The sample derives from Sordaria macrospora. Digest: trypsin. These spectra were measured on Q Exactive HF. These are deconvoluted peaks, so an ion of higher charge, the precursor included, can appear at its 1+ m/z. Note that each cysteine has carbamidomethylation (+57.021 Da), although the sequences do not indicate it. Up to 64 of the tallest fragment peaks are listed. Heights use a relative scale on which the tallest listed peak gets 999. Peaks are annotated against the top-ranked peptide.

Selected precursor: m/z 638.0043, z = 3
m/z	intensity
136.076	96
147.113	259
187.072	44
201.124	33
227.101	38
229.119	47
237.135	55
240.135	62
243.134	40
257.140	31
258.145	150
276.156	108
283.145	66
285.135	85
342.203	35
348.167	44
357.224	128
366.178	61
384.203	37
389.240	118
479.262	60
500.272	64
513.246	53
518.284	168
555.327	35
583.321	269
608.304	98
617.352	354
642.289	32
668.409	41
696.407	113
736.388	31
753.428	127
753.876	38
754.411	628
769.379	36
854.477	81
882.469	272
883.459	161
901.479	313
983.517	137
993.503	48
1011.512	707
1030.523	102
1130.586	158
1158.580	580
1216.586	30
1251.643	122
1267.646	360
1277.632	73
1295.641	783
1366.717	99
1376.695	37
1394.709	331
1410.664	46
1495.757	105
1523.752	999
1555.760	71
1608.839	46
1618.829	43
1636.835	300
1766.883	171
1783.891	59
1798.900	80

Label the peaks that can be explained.
147.113 [y1 +K]; 276.156 [y2 +E]; 389.240 [y3 +L]; 518.284 [y4 +E]; 617.352 [y5 +V]; 754.411 [y6 +H]; 901.479 [y7 +F]; 1030.523 [y8 +E]; 1216.586 [y10 +GE]; 1555.760 [y13 +PEI]; 1798.900 [y15 +SR]; 201.124 [b2 +LS]; 357.224 [b3 +R]; 583.321 [b5 +PE]; 696.407 [b6 +I]; 753.428 [b7 +G]; 882.469 [b8 +E]; 1011.512 [b9 +E]; 1158.580 [b10 +F]; 1295.641 [b11 +H]; 1394.709 [b12 +V]; 1523.752 [b13 +E]; 1636.835 [b14 +L]; 258.145 [y2-H2O]; 500.272 [y4-H2O]; 769.379 [y13-H2O²⁺]; 993.503 [b9-H2O]; 1277.632 [b11-H2O]; 1376.695 [b12-H2O]; 1618.829 [b14-H2O]; 555.327 [a5]; 668.409 [a6]; 854.477 [a8]; 983.517 [a9]; 1130.586 [a10]; 1267.646 [a11]; 1366.717 [a12]; 1495.757 [a13]; 1608.839 [a14]; 187.072 [int(GE)]; 227.101 [int(PE)]; 229.119 [int(VE)]; 237.135 [int(HV)]; 243.134 [int(EI)]; 257.140 [int(FH-CO)]; 285.135 [int(FH)]; 342.203 [int(VEL)]; 348.167 [int(HVE-H2O)]; 366.178 [int(HVE)]; 384.203 [int(FHV)]; 479.262 [int(HVEL)]; 513.246 [int(EFHV)]

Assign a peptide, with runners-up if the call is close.
LSRPEIGEEFHVELEK
Est. probability: 99%

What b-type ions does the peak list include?
b2, b3, b5, b6, b7, b8, b9, b10, b11, b12, b13 and b14.

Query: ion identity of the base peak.
That peak, m/z 1523.752, is b13: the first 13 residues (LSRPEIGEEFHVE), charge 1+.

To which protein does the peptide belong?
Pyruvate carboxylase (SMACR_05967, A0A8S8ZUM7), residues 1008 to 1023.

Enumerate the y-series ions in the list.
y1, y2, y3, y4, y5, y6, y7, y8, y10, y13 and y15.